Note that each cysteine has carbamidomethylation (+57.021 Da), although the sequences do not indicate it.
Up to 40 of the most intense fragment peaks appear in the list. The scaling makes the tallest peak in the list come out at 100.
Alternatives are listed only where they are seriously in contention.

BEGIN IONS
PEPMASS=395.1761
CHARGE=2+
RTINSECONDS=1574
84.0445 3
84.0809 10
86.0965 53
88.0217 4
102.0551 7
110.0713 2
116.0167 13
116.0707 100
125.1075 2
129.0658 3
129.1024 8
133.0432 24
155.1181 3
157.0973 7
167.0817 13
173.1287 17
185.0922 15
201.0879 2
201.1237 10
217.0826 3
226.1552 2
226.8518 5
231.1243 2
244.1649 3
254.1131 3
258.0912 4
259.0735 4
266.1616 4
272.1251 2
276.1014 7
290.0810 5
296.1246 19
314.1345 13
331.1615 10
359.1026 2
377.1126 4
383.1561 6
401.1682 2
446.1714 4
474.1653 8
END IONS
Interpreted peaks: 84.0445: imm(E-H2O); 86.0965: imm(L/I); 102.0551: imm(E); 116.0707: y1; 133.0432: imm(C(cam)); 157.0973: int. SP-CO; 167.0817: int. SP-H2O; 173.1287: a2; 185.0922: int. SP; 201.1237: b2; 217.0826: int. SE; 254.1131: int. SPS-H2O; 258.0912: y2-H2O; 272.1251: int. SPS; 276.1014: y2; 290.0810: int. EC; 296.1246: int. PSE-H2O; 314.1345: int. PSE; 359.1026: int. SEC-H2O; 377.1126: int. SEC; 401.1682: int. SPSE; 474.1653: y4-H2O
Match: LSPSECP
Confidence: more likely than not, 80%
Other candidates: none in contention
Measured neutral mass: 788.338 Da

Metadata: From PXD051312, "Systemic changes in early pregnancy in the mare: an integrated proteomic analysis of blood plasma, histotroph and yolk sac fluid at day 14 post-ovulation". Biological source: Equus caballus. Recorded for this sample: health: non-pregnant; time: day 14 post-ovulation. Proteins were digested with trypsin. Fragmented by HCD.